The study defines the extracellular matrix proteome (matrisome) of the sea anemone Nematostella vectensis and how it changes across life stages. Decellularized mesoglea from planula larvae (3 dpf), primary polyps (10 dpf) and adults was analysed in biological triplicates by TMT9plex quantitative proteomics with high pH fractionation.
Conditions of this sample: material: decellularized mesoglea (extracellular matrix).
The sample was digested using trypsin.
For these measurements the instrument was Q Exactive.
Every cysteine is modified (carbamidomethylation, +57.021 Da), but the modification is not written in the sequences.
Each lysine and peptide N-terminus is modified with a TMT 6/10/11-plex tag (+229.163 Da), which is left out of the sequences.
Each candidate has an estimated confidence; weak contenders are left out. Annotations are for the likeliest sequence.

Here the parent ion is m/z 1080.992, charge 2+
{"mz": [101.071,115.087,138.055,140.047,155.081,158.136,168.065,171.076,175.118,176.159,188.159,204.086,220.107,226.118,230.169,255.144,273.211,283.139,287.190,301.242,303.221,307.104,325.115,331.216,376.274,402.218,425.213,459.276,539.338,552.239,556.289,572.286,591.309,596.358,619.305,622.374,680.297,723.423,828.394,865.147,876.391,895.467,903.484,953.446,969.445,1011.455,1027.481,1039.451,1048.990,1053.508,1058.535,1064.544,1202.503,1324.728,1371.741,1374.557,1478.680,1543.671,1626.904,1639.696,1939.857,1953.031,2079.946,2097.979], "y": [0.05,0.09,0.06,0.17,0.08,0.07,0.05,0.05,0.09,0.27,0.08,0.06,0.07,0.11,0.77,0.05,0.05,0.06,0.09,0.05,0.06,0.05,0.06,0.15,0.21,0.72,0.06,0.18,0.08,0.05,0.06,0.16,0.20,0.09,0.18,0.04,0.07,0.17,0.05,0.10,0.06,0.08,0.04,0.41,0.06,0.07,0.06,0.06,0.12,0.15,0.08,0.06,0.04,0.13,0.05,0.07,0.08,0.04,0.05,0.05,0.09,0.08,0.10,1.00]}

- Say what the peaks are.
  {"101.071": "immonium Q", "230.169": "cleaved tag", "303.221": "a1", "331.216": "b1", "376.274": "y1", "459.276": "b2", "539.338": "y2", "591.309": "a3", "619.305": "b3", "622.374": "y3-CH4SO", "723.423": "y4-CH4SO", "876.391": "b5", "895.467": "y6-CH4SO", "1011.455": "a6", "1039.451": "b6", "1048.990": "p-CH4SO²⁺", "1058.535": "y7-CH4SO", "1202.503": "b7", "1374.557": "b9", "1478.680": "y10-CH4SO"}

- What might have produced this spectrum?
  TQCPCYYGDTM(ox)YK
Estimated confidence: secure, 99%
Other possibilities: n/a